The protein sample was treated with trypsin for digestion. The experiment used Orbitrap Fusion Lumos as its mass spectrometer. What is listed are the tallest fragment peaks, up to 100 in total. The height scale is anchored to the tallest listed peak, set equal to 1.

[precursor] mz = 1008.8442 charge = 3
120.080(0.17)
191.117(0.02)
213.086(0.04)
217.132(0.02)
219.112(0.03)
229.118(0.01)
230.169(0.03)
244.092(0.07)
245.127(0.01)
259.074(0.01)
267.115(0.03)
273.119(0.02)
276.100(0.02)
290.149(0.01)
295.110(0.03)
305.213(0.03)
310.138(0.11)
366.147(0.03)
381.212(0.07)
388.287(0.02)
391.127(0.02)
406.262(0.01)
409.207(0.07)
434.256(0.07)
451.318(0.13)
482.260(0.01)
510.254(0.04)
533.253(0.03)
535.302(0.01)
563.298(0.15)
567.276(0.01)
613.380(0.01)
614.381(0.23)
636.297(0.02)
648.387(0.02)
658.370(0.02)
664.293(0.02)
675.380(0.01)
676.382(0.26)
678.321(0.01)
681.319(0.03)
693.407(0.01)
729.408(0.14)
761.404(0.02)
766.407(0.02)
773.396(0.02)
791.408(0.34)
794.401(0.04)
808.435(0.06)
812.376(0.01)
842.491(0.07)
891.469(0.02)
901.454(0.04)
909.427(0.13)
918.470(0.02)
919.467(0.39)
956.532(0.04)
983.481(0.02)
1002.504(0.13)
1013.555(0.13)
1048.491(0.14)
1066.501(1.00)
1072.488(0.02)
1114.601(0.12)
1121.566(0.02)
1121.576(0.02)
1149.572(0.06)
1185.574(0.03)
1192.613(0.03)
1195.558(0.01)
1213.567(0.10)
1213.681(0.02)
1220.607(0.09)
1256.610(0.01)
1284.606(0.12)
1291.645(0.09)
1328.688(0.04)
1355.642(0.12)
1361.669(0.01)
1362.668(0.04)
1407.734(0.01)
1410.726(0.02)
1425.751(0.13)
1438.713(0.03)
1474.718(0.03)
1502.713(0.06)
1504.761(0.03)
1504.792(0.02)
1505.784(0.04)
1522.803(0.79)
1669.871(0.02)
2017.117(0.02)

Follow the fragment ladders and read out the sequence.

The neutral mass is 3023.511 Da for the 3+ precursor at m/z 1008.8442.

y ions read from the C-terminal end; the starting point is water plus a proton (19.018):
y1 451.318: +432.300 = K(+304.21)
y2 614.381: +163.063 = Y
y3 729.408: +115.027 = D
y4 842.491: +113.083 = L/I
y5 956.532: +114.041 = N
y6 1013.555: +57.023 = G
y7 1114.601: +101.046 = T
y8 1213.681: +99.080 = V
y10 1425.751: +212.070 = a gap, perhaps D + P
y11 1522.803: +97.052 = P
y12 1669.871: +147.068 = F
Final y -> MH+: 1354.65 = residues left unassigned

The b ions, taken from the N-terminus, build up from a proton (1.007):
b1 434.256: +433.249 = E with the terminal +304.21
b2 563.298: +129.042 = E
b3 676.382: +113.084 = L/I
b4 791.408: +115.026 = D
b5 919.467: +128.059 = Q
b6 1066.501: +147.034 = M(+15.99)
b7 1213.567: +147.066 = F
b8 1284.606: +71.039 = A
b9 1355.642: +71.036 = A
b10 1502.713: +147.071 = F

What the steps support is [TMTpro]-EELDQM[Oxidation]FAAFP[212.070 Da]VTGNLDYK[TMTpro]; they leave the rest open. Mass does not tell L from I, so L stands for either.

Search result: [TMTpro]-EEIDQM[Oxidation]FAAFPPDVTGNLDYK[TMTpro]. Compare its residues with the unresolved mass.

- PD: calculated 212.080, observed 212.070
Calculated mass 3023.508 Da; observed 3023.511 Da.

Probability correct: 0.99
Assigned peaks:
mz,ion
1066.501,b6
1522.803,y11
919.467,b5
791.408,b4
676.382,b3
614.381,y2
120.080,F immonium
563.298,b2
729.408,y3
1048.491,b6-H2O
1425.751,y10
1002.504,b6-CH4SO
451.318,y1
1013.555,y6
1284.606,b8
1355.642,b9
1114.601,y7
310.138,PPD internal
1213.567,b7
1291.645,b9-CH4SO
1220.607,b8-CH4SO
409.207,PPDV internal
842.491,y4
434.256,b1
244.092,DQ internal
1502.713,b10
1149.572,b7-CH4SO
510.254,PPDVT internal
1505.784,y11-NH3
1328.688,y9
956.532,y5
213.086,PD internal
901.454,b5-H2O
1185.574,a7
305.213,tag ion
1438.713,b10-CH4SO
1474.718,a10
219.112,FA internal
295.110,M[Oxidation]F internal
366.147,M[Oxidation]FA internal
267.115,M[Oxidation]F-CO internal
658.370,b3-H2O
891.469,a5
1213.681,y8
391.127,DQM[Oxidation] internal
1669.871,y12
648.387,a3
217.132,FP-CO internal
276.100,QM[Oxidation] internal
191.117,FA-CO internal
273.119,TGN internal
773.396,b4-H2O
1504.792,y11-H2O
290.149,FAA internal
567.276,PPDVTG internal
245.127,FP internal
1407.734,y10-H2O
229.118,ID internal
1256.610,a8
1195.558,b7-H2O
535.302,a2
406.262,a1